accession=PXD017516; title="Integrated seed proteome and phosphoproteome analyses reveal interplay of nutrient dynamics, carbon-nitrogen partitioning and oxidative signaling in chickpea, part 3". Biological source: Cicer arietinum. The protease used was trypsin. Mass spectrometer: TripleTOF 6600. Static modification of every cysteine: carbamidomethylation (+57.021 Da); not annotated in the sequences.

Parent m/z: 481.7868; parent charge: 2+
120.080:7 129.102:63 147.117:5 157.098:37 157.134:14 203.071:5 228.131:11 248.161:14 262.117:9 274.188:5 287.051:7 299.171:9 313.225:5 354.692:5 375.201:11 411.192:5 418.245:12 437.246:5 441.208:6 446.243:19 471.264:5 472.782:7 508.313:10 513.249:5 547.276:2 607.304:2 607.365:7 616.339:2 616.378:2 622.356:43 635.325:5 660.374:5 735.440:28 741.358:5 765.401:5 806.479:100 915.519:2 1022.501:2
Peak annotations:
120.080 → Imm-F
129.102 → a2
157.098 → b2
228.131 → b3
248.161 → y2
262.117 → internal NF
299.171 → internal AIN
375.201 → internal INF
446.243 → internal AINF
472.782 → precursor-H2O 2+
508.313 → y4
622.356 → y5
735.440 → y6
806.479 → y7
Call: GVAINFITK (prob. 0.99)
Modified residues: none
Molecular formula: C45H75N11O12
Mass error: -0.6 ppm
Explained intensity: 76%
Protein match: RNA helicase (LOC101506463, A0A3Q7YDJ6)
Protein positions: 823-831
Taxon: Cicer arietinum
Observed mass: 961.559 Da